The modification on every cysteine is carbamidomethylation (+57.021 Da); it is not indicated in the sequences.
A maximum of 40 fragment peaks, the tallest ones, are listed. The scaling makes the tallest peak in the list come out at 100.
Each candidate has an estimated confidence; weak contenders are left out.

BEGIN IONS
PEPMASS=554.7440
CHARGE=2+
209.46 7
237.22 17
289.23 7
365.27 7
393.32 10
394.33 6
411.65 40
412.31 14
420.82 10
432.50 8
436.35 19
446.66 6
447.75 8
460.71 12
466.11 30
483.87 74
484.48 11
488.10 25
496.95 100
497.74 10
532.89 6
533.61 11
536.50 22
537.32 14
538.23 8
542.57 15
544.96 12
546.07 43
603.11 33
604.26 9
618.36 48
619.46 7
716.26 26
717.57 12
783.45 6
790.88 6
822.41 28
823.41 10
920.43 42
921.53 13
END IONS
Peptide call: TSGFLS[+79.9663]FNR, 0.99
Formula: C46H70N13O17P
Precursor mass error: -1.4 ppm
Neutral mass: 1107.473 Da
Stretches of unproven order: T1-S2, N8-R9
Assignments:
618.36,y5-H3PO4
546.07,precursor-H2O++
920.43,y7
411.65,y7-H3PO4++
603.11,y4
822.41,y7-H3PO4
716.26,y5
436.35,y3
921.53,y7 isotope
460.71,y7++
393.32,b4
823.41,y7-H3PO4 isotope
604.26,y4 isotope
432.50,y6++
365.27,a4
289.23,y2
619.46,y5-H3PO4 isotope

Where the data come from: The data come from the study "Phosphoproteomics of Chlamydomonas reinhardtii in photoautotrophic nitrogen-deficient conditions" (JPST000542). Experimental condition: organism: Chlamydomonas reinhardtii; material: cells; genotype: tar1-1 mutant; medium: photoautotrophic, nitrogen-deficient, air with 5% CO2. Protease: trypsin. Instrument for these spectra: LTQ Orbitrap. Fragments were measured at unit resolution, so match them within 0.5 m/z.